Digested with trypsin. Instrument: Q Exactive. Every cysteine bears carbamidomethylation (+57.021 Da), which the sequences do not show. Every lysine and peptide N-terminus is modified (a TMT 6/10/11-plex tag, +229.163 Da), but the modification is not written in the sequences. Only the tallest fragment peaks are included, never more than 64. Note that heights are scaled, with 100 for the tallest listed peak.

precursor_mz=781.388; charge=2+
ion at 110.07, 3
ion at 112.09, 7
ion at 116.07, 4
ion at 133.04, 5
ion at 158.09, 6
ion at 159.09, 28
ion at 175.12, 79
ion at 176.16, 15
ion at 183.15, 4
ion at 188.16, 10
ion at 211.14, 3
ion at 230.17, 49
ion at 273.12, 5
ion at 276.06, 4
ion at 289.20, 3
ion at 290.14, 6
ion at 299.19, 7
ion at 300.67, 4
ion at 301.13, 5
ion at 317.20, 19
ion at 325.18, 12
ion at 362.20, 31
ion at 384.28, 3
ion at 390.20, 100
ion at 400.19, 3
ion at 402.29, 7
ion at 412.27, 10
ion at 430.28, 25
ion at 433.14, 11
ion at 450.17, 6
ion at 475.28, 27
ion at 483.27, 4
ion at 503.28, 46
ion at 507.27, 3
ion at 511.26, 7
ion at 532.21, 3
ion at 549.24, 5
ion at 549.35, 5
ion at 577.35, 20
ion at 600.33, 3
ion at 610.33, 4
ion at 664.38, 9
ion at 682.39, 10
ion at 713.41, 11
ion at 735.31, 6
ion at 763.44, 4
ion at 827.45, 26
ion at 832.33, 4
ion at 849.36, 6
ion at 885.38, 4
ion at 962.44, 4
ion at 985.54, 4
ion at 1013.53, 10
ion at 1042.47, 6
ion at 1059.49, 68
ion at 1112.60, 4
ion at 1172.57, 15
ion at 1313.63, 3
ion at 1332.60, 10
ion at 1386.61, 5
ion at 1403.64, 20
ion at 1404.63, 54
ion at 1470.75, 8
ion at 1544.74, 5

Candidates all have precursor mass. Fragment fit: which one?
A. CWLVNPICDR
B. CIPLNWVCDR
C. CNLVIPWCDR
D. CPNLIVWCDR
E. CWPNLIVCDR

Selected: B, CIPLNWVCDR.

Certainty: 99%
Fragment annotation:
ion	m/z
y1 +R	175.12
y2 +D	290.14
y3 +C	450.17
y4 +V	549.24
y5 +W	735.31
y6 +N	849.36
y7 +L	962.44
y8 +P	1059.49
y9 +I	1172.57
b1 +C	390.20
b2 +I	503.28
b3 +P	600.33
b4 +L	713.41
b5 +N	827.45
b6 +W	1013.53
b7 +V	1112.60
y1-NH3	158.09
y2-NH3	273.12
y3-NH3	433.14
y4-NH3	532.21
y6-NH3	832.33
y8-NH3	1042.47
a1	362.20
a2	475.28
a6	985.54
internal IP-CO	183.15
internal IP	211.14
internal CD	276.06
internal NW	301.13
internal PLN	325.18
internal NWV	400.19
internal PLNW	511.26
internal PLNWV	610.33
imm R-NH3	112.09
imm C(cam)	133.04
imm W	159.09
intact tag	230.17